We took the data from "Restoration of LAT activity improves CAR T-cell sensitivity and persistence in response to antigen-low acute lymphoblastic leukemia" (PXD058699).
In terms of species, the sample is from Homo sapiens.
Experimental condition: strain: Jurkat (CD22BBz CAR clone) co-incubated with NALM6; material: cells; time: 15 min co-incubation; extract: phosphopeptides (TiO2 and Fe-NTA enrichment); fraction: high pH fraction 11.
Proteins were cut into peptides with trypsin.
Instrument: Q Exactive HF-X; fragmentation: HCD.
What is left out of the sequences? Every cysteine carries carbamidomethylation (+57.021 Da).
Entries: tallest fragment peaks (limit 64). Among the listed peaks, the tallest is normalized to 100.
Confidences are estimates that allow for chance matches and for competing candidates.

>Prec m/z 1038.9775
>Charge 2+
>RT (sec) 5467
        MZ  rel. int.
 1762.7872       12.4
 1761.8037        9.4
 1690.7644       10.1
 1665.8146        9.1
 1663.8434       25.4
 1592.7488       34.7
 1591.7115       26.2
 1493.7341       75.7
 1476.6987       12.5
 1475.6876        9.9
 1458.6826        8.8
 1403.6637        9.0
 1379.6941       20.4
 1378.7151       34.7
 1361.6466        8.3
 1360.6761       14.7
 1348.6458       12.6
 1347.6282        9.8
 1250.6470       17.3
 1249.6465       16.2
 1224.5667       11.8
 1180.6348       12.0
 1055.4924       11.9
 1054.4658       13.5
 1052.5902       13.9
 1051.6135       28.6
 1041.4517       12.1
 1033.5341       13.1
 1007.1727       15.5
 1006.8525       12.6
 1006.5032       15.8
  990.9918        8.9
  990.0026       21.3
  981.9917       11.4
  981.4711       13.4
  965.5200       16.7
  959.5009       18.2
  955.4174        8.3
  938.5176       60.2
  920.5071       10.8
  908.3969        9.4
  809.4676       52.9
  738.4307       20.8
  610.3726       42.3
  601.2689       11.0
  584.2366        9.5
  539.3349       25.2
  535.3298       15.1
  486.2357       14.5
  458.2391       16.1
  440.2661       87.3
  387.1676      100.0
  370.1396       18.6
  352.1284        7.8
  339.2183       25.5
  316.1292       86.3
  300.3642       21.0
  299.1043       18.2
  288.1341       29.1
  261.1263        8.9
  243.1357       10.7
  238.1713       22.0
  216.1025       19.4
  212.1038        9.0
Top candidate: WEAVDES(ph)ELEAQAVTTSK(+4) 0.99
PTMs: phosphorylation on S7 and a SILAC label on K18 | Formula: C85H130[2H]4N21O37P | Precursor error: +8.0 ppm | Explained intensity: 66% | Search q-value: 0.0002 | Protein match: U2 snRNP-associated SURP motif-containing protein (U2SURP, O15042) | Position in protein: 761-778 | Taxon: Homo sapiens | Observed mass: 2075.940 Da | Order not shown by the fragments: W1-E2, S17-K18
Labelled peaks: 238.17 y2; 243.14 internal-EL; 288.13 a2; 316.13 b2; 339.22 y3; 387.17 b3; 440.27 y4; 458.24 a4; 486.24 b4; 539.33 y5; 601.27 b5; 610.37 y6; 738.43 y7; 809.47 y8; 920.51 y9-H2O; 938.52 y9; 1041.45 b9-H3PO4; 1051.61 y10; 1180.63 y11; 1249.65 y12-H3PO4; 1250.65 y12-H3PO4 iso1; 1347.63 y12; 1378.72 y13-H3PO4; 1458.68 y13-H2O; 1476.70 y13; 1493.73 y14-H3PO4; 1591.71 y14; 1663.84 y16-H3PO4; 1690.76 y15; 1761.80 y16